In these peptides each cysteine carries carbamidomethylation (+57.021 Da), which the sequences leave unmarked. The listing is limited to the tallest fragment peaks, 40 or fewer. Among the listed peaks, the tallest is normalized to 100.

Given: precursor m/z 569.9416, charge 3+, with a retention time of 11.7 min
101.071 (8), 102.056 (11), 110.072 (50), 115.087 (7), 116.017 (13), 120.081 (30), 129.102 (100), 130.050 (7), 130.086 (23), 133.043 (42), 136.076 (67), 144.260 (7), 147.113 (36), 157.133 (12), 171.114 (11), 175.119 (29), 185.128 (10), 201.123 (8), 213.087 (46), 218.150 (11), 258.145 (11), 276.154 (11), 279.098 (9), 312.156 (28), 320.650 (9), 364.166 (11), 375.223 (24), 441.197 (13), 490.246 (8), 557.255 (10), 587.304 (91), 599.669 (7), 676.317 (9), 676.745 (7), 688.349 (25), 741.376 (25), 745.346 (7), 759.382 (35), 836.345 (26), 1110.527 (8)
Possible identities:
  KEETSTCIATPDVEK, confident
Formula: C70H118N18O29S
Monoisotopic mass: 1706.8033 Da
Mass error: -0.2 ppm
Intensity explained: 59%
Protein: PHD finger protein 20-like protein 1 (PHF20L1, A8MW92)
Location: 215-229
Species: Homo sapiens
Measured neutral mass: 1706.803 Da
Residues whose order the peaks leave open: K1-E2, E3-T6
Identified fragments: {"147.113": "y1", "276.154": "y2", "375.223": "y3", "490.246": "y4", "587.304": "y5", "688.349": "y6", "759.382": "y7", "258.145": "b2", "676.317": "b6", "836.345": "b7", "129.102": "y1-H2O", "130.086": "y1-NH3", "741.376": "y7-H2O", "557.255": "b5-H2O", "312.156": "PDV internal", "441.197": "PDVE internal", "102.056": "imm. E", "133.043": "imm. C(cam)"}

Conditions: The specimen is from Homo sapiens. Experimental condition: strain: HUVEC (primary human umbilical vein endothelial cells); material: endothelial cells; treatment: interleukin 1-beta; extract: nuclear protein fraction; method: label-free DDA, Q Exactive. Protease for the digest: trypsin. The experiment used HCD for fragmentation.